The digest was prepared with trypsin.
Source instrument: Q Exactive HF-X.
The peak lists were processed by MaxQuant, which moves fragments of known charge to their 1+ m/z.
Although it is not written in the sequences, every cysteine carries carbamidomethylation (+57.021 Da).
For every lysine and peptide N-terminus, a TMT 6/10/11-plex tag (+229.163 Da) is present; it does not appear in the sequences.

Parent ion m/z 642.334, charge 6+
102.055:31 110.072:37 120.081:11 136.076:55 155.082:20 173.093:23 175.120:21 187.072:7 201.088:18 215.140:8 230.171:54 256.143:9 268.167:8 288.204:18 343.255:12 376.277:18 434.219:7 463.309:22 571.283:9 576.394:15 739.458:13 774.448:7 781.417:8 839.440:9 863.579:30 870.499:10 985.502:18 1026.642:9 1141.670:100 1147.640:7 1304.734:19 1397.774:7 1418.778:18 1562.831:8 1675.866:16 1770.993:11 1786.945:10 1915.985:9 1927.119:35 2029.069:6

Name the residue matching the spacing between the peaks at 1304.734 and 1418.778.
The observed gap, 114.044, agrees with the residue mass of asparagine (N), 114.043.

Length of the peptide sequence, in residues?
26 residues.

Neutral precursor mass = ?
By the relation M = (m/z − 1.00728) × 6, M is 3847.960 Da.

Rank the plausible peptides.
#1 LYKYDYNSGEELESYKGHFGPIHCVR (confidence 0.99)

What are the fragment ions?
imm(E) = 102.055 | imm(H) = 110.072 | imm(F) = 120.081 | imm(Y) = 136.076 | int. GP = 155.082 | y1 = 175.120 | int. GE = 187.072 | tag ion = 230.171 | int. GPI = 268.167 | b1 = 343.255 | y3 = 434.219 | y4 = 571.283 | y6 = 781.417 | b3 = 863.579 | y8 = 985.502 | b4 = 1026.642 | b5 = 1141.670 | b6 = 1304.734 | b7 = 1418.778 | b9 = 1562.831 | y13 = 1786.945 | y14 = 1915.985 | y15 = 2029.069

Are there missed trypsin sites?
2, located after K3 and K16.